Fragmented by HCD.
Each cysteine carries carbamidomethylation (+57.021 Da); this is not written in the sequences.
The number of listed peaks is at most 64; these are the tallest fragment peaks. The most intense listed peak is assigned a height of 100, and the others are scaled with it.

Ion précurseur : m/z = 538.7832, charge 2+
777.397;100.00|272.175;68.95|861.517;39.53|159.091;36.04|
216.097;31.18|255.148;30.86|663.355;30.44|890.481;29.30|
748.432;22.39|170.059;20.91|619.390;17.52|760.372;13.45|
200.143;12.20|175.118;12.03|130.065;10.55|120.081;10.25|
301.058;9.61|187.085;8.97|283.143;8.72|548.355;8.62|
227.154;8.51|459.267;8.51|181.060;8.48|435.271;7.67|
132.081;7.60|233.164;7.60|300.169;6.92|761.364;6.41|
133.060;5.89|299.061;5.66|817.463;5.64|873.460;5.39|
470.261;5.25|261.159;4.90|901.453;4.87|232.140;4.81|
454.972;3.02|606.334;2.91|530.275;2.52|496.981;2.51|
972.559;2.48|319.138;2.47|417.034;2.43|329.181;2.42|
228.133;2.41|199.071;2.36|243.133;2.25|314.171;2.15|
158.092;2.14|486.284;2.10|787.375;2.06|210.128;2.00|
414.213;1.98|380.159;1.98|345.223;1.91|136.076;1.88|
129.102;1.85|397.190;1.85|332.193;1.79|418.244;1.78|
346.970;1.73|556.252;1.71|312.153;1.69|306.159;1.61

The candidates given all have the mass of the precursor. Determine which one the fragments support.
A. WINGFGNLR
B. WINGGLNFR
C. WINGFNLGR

C - WINGFNLGR. Matches (b and y ions) = 8 for A, 7 for B and 10 for C.

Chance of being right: 0.99
Peak annotations: 175.118 (y1+), 232.140 (y2+), 345.223 (y3+), 459.267 (y4+), 606.334 (y5+), 663.355 (y6+), 777.397 (y7+), 890.481 (y8+), 300.169 (b2+), 414.213 (b3+), 158.092 (y1-NH3+), 760.372 (y7-NH3+), 873.460 (y8-NH3+), 397.190 (b3-NH3+), 272.175 (a2+), 530.275 (prec-NH3++), 228.133 (int(IN)), 319.138 (int(NGF)), 120.081 (imm F), 159.091 (imm W)